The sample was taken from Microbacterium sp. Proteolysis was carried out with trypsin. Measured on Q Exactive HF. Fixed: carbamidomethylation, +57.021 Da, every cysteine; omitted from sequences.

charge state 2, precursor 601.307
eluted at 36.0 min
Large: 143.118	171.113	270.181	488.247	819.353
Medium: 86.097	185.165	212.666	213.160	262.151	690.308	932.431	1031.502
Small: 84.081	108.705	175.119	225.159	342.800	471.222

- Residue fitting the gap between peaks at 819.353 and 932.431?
  The residue matching the gap of 113.078 is leucine or isoleucine (L/I), residue mass 113.084.

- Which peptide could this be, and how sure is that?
  AVVIESDPESR
Conf.: secure

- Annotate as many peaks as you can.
  86.097 -> imm L/I | 143.118 -> a2 | 171.113 -> b2 | 175.119 -> y1 | 185.165 -> internal VI-CO | 213.160 -> internal VI | 262.151 -> y2 | 270.181 -> b3 | 471.222 -> y4-NH3 | 488.247 -> y4 | 690.308 -> y6 | 819.353 -> y7 | 932.431 -> y8 | 1031.502 -> y9